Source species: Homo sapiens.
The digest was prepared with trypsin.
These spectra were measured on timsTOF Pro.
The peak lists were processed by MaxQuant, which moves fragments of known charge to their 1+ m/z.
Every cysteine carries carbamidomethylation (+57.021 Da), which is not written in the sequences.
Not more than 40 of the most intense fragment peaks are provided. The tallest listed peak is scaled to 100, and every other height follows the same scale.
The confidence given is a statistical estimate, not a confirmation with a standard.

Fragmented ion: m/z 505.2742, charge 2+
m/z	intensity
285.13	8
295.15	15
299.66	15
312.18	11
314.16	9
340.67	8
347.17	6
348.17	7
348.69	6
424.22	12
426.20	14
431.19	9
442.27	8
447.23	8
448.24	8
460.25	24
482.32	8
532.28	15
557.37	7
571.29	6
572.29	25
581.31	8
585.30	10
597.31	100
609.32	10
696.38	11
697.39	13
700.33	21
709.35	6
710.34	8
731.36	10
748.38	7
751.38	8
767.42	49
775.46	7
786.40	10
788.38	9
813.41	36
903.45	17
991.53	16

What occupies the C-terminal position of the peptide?
Arginine, R.

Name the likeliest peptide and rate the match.
1) EIAVHIGDR 99%

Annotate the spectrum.
597.31 [y5], 767.42 [y7], 460.25 [y4], 532.28 [b5-H2O], 696.38 [y6], 348.69 [y6^2+], 347.17 [y3]

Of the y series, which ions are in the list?
y3, y4, y5, y6 and y7.